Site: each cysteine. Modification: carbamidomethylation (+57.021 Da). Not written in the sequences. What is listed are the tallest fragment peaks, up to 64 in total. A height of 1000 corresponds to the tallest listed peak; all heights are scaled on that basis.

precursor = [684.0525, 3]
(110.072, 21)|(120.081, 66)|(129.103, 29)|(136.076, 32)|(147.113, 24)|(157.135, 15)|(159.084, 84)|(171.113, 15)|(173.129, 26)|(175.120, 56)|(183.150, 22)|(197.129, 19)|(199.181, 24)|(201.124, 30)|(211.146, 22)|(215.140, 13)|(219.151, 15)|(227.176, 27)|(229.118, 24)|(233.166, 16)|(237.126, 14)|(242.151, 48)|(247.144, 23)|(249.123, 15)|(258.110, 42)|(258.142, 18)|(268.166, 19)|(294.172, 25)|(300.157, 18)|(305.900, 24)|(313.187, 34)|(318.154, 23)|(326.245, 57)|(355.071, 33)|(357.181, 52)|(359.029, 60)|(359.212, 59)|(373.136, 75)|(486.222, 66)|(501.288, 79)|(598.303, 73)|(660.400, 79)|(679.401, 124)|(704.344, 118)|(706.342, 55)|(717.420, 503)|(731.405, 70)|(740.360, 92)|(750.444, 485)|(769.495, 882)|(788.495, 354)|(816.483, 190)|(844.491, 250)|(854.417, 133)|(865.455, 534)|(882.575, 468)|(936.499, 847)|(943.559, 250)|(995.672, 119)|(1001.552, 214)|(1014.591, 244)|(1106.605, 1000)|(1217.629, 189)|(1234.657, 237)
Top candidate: HRPVGLGVQGLADAFMLLR, confident, 99%
Chemical formula: C92H152N28O23S
Monoisotopic mass: 2049.1306 Da
Error: +2.5 ppm
Share of listed intensity explained: 59%
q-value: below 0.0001
Protein's organism: Toxoplasma gondii
Order not shown by the fragments: H1-R2, P3-L6, F15-L18
Peak assignments: 110.072: immonium H, 120.081: immonium F, 171.113: int. GL, 175.120: y1, 197.129: int. PV, 199.181: int. LL-CO, 227.176: int. LL, 242.151: int. GLA, 294.172: b2, 300.157: int. LAD, 357.181: int. GLAD, 359.212: b7^2, 501.288: b10^2, 660.400: b6, 679.401: y5, 717.420: b7, 750.444: y6, 788.495: a8, 816.483: b8, 865.455: y7, 936.499: y8, 1001.552: b10, 1106.605: y10, 1217.629: y11-NH3, 1234.657: y11
Probably co-isolated: DAADLLSPLALLR (2+), giving 258.110: b3, 373.136: b4, 486.222: b5, 769.495: y7, 882.575: y8

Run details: The study covers Homo sapiens and Toxoplasma gondii RH. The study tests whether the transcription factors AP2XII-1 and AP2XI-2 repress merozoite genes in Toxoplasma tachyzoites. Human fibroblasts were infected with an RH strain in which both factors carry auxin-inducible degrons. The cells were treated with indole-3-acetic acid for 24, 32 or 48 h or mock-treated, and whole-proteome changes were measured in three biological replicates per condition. Sample details: strain: RH AP2XII-1 mAID / AP2XI-2 mAID; material: infected human foreskin fibroblast cells; genotype: AP2XII-1 and AP2XI-2 conditional double knockdown (auxin-inducible degron); treatment: indole-3-acetic acid (AP2 depletion); time: 48 h; medium: DMEM with 10% fetal bovine serum. Digested with trypsin. The mass spectrometer was Q Exactive HF.